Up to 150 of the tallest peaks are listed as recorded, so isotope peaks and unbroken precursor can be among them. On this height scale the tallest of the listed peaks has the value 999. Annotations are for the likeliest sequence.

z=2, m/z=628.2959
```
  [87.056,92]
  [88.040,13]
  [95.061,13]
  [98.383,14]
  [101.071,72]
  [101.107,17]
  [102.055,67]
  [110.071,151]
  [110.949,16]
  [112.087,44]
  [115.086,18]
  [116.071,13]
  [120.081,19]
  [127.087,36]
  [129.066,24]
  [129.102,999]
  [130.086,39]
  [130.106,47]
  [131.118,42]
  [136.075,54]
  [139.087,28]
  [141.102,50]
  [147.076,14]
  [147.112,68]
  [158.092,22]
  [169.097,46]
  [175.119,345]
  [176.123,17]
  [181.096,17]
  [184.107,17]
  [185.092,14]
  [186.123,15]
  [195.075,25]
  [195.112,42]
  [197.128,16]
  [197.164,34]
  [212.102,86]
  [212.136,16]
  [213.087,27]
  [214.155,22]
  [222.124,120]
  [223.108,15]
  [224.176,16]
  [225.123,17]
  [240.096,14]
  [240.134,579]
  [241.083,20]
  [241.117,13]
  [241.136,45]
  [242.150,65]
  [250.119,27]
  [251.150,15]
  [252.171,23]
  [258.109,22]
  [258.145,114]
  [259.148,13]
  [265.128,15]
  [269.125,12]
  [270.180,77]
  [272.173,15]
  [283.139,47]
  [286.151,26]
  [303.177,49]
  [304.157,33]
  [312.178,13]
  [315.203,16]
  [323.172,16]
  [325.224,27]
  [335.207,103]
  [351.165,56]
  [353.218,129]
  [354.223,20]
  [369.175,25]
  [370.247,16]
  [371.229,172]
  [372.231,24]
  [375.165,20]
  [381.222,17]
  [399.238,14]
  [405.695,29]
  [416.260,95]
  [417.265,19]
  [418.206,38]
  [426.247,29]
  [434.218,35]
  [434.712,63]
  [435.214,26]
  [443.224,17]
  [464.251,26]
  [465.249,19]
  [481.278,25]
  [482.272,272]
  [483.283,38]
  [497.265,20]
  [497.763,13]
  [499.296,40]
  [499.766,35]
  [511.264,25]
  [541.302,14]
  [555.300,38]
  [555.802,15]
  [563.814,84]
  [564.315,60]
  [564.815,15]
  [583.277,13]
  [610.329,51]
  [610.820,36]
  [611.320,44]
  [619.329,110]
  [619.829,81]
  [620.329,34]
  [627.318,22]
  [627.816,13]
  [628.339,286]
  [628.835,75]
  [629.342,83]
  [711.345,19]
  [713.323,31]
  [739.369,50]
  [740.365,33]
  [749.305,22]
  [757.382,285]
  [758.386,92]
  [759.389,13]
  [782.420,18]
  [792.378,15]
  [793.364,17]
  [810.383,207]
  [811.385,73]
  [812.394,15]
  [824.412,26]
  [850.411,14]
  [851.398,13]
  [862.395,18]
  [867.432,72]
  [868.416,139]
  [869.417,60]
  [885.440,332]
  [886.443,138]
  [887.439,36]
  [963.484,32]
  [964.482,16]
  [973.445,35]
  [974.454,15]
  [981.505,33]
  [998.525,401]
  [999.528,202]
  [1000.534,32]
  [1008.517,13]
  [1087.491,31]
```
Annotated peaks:
175.12 → y(1) +R
312.18 → y(2) +H
810.38 → y(7)
405.70 → y(7)^2
973.45 → y(8) +Y
1087.49 → y(9) +N
169.10 → b(2) +AP
283.14 → b(3) +N
158.09 → y(1)-NH3
792.38 → y(7)-H2O
793.36 → y(7)-NH3
265.13 → b(3)-H2O
141.10 → a(2)
87.06 → imm. N
102.06 → imm. E
110.07 → imm. H
112.09 → imm. R-NH3
136.08 → imm. Y
176.12 → y(1) iso1
811.39 → y(7) iso1
812.39 → y(7) iso2
974.45 → y(8) iso1
Rank 1: APNYPTEGNHR (prob. 0.90)
Modified residues: none
Chemical formula: C53H78N18O18
Calculated monoisotopic mass: 1254.5741 Da
Bonds covered: 5 of 10
Neutral mass: 1254.577 Da
Residues the ladder does not order: A1-P2, P5-N9

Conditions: Species sampled: Homo sapiens. Conditions of this sample: strain: UM-UC-3; material: cultured cells; genotype: empty vector control; health: urothelial carcinoma; medium: DMEM GlutaMAX with 10% fetal calf serum. Proteolytic enzyme: trypsin. The measurements used Q Exactive as the mass spectrometer and HCD for fragmentation.